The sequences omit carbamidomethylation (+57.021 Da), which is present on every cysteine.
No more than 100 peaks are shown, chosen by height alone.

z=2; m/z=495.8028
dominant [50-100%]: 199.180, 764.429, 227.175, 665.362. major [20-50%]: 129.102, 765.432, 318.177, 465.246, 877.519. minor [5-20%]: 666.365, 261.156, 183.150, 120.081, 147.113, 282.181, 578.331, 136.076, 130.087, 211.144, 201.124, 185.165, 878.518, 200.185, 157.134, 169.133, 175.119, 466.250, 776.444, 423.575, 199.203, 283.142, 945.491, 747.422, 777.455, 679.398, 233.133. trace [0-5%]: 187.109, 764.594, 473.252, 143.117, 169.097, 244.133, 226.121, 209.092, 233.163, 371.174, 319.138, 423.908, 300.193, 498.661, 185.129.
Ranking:
#1 ILVSLFGNK: 0.99
Modifications: none; Molecular formula: C47H79N11O12; Protein match: Pancreatic triacylglycerol lipase (PNLIP, P16233); Position in protein: 372-380; Taxon: Homo sapiens; Measured neutral mass: 989.591 Da
Annotation: imm F = 120.081, y1-H2O = 129.102, y1-NH3 = 130.087, y1 = 147.113, internal VS-H2O = 169.097, internal VS = 187.109, a2 = 199.180, a2 13C = 200.185, internal SL = 201.124, b2 = 227.175, y2 = 261.156, internal LVS-H2O = 282.181, internal LVS = 300.193, y3 = 318.177, internal FGN = 319.138, y4 = 465.246, y4 13C = 466.250, y5 = 578.331, y6 = 665.362, y6 13C = 666.365, y7 = 764.429, y7 13C = 765.432, y8 = 877.519, y8 13C = 878.518

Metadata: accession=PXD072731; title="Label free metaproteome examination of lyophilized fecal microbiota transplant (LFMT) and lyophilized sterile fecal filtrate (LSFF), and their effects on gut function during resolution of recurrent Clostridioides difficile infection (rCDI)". The biological material was derived from Homo sapiens. Metaproteomics of stool from recurrent Clostridioides difficile infection patients treated with lyophilized fecal microbiota transplant (LFMT) or lyophilized sterile fecal filtrate (LSFF), at baseline and 24 weeks after treatment. The investigational products themselves were also compared, split into soluble and insoluble fractions. The runs here appear to be the investigational product fractions. Products resuspended in water, centrifuged into soluble and insoluble fractions; SDS boiling, bead-beating, FASP trypsin/LysC digestion, C18 cleanup; label-free DDA on Vanquish Neo nanoLC with EASY-Spray C18 column and Orbitrap Exploris 480. The protease here was trypsin. How were the spectra acquired? On Orbitrap Exploris 480, using HCD.